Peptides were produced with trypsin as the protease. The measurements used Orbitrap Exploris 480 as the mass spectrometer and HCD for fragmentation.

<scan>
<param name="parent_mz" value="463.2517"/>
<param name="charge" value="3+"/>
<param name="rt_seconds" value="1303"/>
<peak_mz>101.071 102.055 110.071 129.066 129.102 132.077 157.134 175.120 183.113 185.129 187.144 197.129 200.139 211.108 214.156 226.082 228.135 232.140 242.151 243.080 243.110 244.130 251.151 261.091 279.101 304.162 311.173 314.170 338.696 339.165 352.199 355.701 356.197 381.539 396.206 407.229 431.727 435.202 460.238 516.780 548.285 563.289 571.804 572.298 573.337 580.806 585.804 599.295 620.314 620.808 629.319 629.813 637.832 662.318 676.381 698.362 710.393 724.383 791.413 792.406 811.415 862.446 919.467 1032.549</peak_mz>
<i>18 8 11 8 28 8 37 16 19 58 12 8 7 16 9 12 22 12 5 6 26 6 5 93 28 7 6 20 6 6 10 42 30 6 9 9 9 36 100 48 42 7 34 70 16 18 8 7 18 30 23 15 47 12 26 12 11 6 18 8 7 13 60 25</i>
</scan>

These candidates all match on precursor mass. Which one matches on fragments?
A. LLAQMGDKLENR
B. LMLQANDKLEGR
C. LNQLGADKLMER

LNQLGADKLMER, option C. Matched b and y ions stand at 2 for A, 3 for B and 18 for C.

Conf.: 99%
Assignments: 175.12: y1, 304.16: y2, 435.20: y3, 548.29: y4, 676.38: y5, 338.70: y5²⁺, 791.41: y6, 396.21: y6²⁺, 862.45: y7, 431.73: y7²⁺, 919.47: y8, 460.24: y8²⁺, 1032.55: y9, 516.78: y9²⁺, 580.81: y10²⁺, 637.83: y11²⁺, 228.14: b2, 356.20: b3, 571.80: y10-H2O²⁺, 572.30: y10-NH3²⁺, 629.32: y11-NH3²⁺, 211.11: b2-NH3, 339.17: b3-NH3, 200.14: a2, 129.07: internal-GA, 214.16: internal-QL-CO, 242.15: internal-QL, 243.08: internal-ME-H2O, 243.11: internal-NQ, 244.13: internal-DK, 261.09: internal-ME, 101.07: imm(Q), 102.06: imm(E)